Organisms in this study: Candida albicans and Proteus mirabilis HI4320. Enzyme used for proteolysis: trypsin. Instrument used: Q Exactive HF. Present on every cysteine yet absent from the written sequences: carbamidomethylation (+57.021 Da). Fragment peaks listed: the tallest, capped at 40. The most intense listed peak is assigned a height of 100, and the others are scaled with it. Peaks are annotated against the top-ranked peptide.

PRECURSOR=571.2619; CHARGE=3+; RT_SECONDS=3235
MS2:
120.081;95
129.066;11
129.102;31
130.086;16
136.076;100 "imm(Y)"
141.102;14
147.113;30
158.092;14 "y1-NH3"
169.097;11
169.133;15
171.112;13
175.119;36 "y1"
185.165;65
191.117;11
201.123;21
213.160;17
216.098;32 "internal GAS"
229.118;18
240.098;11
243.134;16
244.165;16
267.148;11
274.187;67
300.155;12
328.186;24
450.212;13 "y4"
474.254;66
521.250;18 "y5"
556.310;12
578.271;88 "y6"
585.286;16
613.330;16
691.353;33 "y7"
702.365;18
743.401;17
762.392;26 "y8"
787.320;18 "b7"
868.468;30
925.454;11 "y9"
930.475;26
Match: TQDEQNAYALGASMGR
Certainty: high
Theoretical neutral mass: 1710.7631 Da
Error: +0.4 ppm
Bonds covered: 7 of 15
Source protein: Peptidyl-prolyl cis-trans isomerase (fkpA, B4EYW5)
Position in protein: 40-55
Organism: Proteus mirabilis
Precursor neutral mass: 1710.764 Da
Residues the ladder does not order: T1-A7, S13-G15
Looks chimeric with: LVDIVEPTEK, 2+, precursor 571.82. Ions: 147.113 y1 | 213.160 b2 | 328.186 b3 | 474.254 y4 | 702.365 y6 | 930.475 y8